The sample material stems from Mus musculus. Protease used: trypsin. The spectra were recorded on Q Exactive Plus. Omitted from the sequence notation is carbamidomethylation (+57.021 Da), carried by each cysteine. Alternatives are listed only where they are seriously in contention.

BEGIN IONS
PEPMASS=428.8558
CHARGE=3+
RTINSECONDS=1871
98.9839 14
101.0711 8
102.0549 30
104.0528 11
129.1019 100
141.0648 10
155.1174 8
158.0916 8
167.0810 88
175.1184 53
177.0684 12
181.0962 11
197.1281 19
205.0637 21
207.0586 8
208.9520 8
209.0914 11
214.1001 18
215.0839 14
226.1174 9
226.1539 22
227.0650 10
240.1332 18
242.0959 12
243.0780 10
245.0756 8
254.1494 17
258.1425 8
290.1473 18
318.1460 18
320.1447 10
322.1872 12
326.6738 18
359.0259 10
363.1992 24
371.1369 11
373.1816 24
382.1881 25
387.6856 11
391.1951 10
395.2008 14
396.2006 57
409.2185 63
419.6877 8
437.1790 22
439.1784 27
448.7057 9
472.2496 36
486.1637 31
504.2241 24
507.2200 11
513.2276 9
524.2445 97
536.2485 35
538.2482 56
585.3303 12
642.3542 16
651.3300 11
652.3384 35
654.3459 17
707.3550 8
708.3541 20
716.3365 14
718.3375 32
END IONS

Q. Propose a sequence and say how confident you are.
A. QMEDEKN(deam)SFR
Confidence: 99%

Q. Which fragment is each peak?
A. [(101.0711, "a1"), (102.0549, "imm(E)"), (104.0528, "imm(M)"), (158.0916, "y1-NH3"), (175.1184, "y1"), (242.0959, "b2-H2O"), (243.0780, "b2-NH3"), (322.1872, "y2"), (326.6738, "y5²⁺"), (371.1369, "b3-H2O"), (382.1881, "y6-H2O²⁺"), (391.1951, "y6²⁺"), (409.2185, "y3"), (448.7057, "y7²⁺"), (486.1637, "b4-H2O"), (504.2241, "y8-H2O²⁺"), (507.2200, "y4-NH3"), (513.2276, "y8²⁺"), (524.2445, "y4"), (652.3384, "y5")]